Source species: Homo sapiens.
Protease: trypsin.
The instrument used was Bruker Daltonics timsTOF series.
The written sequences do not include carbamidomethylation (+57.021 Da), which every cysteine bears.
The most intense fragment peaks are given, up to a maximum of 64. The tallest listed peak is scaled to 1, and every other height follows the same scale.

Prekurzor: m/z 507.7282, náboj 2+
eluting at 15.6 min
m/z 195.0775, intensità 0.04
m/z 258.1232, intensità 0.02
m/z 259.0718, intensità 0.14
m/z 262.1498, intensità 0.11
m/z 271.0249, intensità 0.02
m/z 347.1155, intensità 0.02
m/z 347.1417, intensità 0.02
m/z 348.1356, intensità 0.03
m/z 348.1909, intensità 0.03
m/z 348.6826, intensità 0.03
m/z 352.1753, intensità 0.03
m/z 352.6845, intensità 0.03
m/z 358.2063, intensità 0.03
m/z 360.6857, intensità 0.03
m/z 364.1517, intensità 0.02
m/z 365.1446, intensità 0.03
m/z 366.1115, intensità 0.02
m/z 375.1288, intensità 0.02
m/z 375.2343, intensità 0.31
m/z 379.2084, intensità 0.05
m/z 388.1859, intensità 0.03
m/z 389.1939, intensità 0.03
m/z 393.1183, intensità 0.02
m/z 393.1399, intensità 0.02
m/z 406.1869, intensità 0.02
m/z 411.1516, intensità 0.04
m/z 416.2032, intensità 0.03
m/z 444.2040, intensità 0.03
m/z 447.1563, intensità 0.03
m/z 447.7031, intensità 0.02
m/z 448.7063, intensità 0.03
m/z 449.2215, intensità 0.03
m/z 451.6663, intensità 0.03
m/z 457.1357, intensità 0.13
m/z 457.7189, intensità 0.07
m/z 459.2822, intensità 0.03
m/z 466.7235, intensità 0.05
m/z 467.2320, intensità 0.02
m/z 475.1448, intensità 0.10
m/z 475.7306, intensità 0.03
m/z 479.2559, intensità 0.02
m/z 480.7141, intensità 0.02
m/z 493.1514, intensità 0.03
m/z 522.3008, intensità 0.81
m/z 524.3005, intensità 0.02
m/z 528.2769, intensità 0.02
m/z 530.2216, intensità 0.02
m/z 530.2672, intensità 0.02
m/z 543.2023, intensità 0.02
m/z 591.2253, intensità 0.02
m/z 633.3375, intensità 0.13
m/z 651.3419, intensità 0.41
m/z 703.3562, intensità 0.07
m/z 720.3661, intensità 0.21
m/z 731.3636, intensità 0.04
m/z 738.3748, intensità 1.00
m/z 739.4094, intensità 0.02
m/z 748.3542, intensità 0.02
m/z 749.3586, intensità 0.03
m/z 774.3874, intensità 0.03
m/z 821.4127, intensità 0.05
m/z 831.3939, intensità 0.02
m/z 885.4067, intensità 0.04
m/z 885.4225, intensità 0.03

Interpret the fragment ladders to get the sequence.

The precursor appears at m/z 507.7282 with charge 2+; its neutral mass is 1013.442 Da.

y ladder as read from the C-terminus, with water plus a proton (19.018) as the base:
y2 262.1498: +243.1320 = a gap that may be D + K, or R + S (this step gives no order)
y3 375.2343: +113.0845 = L/I
y4 522.3008: +147.0665 = F
y5 651.3419: +129.0411 = E
y6 738.3748: +87.0329 = S
y7 885.4067: +147.0319 = M(+15.99)
Whole peptide (MH+) minus the last y ion: 129.04 = E

Partial sequence: EM(+15.99)SEFL(243.1320 Da). Any L could be I.

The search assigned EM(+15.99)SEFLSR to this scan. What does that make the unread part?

243.1320: SR, 243.133 by calculation
The peptide's calculated mass is 1013.449 Da.

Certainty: firm
Marked peaks: b2-H2O (259.0718); y2 (262.1498); int FLS (348.1909); y3-NH3 (358.2063); y6-H2O++ (360.6857); int SEF (364.1517); y3 (375.2343); b4-H2O (475.1448); p-CH4SO++ (475.7306); y4 (522.3008); y5-H2O (633.3375); y5 (651.3419); y6-H2O (720.3661); y6 (738.3748); y7-CH4SO (821.4127); y7 (885.4067)